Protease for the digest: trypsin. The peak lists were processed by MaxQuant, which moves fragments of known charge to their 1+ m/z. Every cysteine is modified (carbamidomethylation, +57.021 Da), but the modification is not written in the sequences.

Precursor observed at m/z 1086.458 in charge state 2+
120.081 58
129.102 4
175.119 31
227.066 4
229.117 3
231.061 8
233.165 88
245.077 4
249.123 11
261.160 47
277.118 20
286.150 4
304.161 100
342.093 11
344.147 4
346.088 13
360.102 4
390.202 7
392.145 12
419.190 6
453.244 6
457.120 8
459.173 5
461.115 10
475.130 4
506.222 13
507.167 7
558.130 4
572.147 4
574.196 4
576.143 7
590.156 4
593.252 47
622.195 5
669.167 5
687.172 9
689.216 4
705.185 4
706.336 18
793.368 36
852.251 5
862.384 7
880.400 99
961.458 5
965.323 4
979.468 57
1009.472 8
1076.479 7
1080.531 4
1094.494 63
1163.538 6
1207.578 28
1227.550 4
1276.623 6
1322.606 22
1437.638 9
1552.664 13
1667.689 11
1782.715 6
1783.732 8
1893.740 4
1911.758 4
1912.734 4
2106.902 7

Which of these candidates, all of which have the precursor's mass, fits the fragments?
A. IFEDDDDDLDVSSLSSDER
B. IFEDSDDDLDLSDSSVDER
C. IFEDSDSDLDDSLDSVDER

A (IFEDDDDDLDVSSLSSDER). The number of matched b and y ions is 19 for A, 8 for B and 8 for C.

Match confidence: 0.99
Assigned peaks:
* 120.08 = immonium F
* 175.12 = y1+
* 227.07 = ED-H2O internal
* 229.12 = DL internal
* 231.06 = DD internal
* 233.17 = a2+
* 245.08 = ED internal
* 249.12 = FE-CO internal
* 261.16 = b2+
* 277.12 = FE internal
* 286.15 = y2-H2O+
* 304.16 = y2+
* 342.09 = EDD-H2O internal
* 344.15 = DDL internal
* 346.09 = DDD internal
* 360.10 = EDD internal
* 390.20 = b3+
* 392.15 = FED internal
* 419.19 = y3+
* 459.17 = DDDL internal
* 461.12 = DDDD internal
* 475.13 = EDDD internal
* 506.22 = y4+
* 593.25 = y5+
* 706.34 = y6+
* 793.37 = y7+
* 862.38 = y8-H2O+
* 880.40 = y8+
* 961.46 = y9-H2O+
* 979.47 = y9+
* 1076.48 = y10-H2O+
* 1094.49 = y10+
* 1207.58 = y11+
* 1322.61 = y12+
* 1437.64 = y13+
* 1552.66 = y14+
* 1667.69 = y15+
* 1782.72 = y16+
* 1783.73 = y16+ iso1
* 1893.74 = y17-H2O+
* 1911.76 = y17+